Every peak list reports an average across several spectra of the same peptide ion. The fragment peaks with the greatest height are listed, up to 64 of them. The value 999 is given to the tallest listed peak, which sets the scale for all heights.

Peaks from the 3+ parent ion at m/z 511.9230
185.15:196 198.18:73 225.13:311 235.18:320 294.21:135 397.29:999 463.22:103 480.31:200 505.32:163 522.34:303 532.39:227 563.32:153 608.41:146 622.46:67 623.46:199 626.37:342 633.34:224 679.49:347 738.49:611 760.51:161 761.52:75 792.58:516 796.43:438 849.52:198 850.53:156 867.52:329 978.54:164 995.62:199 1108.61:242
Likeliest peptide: NSSHLQELLDYSK (very high)
Elemental formula: C66H104N18O24
Share of listed intensity explained: 53%
Backbone bonds with an ion: 6 of 12
Peak labels: 397.29 y3 | 738.49 y6 | 867.52 y7 | 995.62 y8 | 1108.61 y9 | 623.46 y10(2+) | 796.43 b7 | 608.41 y5-NH3 | 849.52 y7-H2O | 978.54 y8-NH3 | 185.15 b2-NH3 | 522.34 b5-NH3

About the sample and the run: The specimen is from Zea mays. Fragmentation technique: HCD. MS2 resolution: low (0.5 m/z tolerance).